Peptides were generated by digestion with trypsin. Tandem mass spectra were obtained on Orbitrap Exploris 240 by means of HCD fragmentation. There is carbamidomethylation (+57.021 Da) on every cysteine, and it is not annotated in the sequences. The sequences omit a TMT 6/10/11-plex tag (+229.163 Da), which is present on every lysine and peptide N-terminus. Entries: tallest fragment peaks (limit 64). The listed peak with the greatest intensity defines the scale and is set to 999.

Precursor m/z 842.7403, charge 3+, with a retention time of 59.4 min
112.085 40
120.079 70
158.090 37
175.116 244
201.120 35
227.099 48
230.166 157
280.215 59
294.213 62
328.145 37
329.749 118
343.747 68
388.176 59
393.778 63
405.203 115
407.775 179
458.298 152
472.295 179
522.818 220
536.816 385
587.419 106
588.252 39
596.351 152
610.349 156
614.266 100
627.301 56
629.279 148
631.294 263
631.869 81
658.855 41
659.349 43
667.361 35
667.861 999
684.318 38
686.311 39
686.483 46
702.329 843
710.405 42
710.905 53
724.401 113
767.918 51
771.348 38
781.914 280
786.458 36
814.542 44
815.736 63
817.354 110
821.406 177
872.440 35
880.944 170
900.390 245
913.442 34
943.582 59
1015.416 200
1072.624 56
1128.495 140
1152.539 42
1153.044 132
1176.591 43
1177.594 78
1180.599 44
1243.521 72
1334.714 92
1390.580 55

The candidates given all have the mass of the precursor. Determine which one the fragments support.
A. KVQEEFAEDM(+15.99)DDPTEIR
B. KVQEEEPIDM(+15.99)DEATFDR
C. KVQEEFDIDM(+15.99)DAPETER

C

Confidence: high, 99%
Annotation: {"112.085": "Imm-R-NH3", "120.079": "Imm-F", "158.090": "y1-NH3", "175.116": "y1", "227.099": "PE internal", "230.166": "whole tag", "294.213": "b1++", "328.145": "PET internal", "343.747": "b2++", "388.176": "y3-NH3", "405.203": "y3", "407.775": "b3++", "472.295": "b4++", "536.816": "b5++", "587.419": "b1", "610.349": "b6++", "614.266": "y5-NH3", "631.294": "y5", "658.855": "b7-H2O++", "659.349": "b7-NH3++", "667.861": "b7++", "684.318": "y6-H2O", "686.483": "b2", "702.329": "y6", "724.401": "b8++", "781.914": "b9++", "814.542": "b3", "817.354": "y7", "821.406": "precursor-CH4SO+++", "900.390": "y8-CH4SO", "943.582": "b4", "1015.416": "y9-CH4SO", "1072.624": "b5", "1128.495": "y10-CH4SO", "1243.521": "y11-CH4SO", "1334.714": "b7"}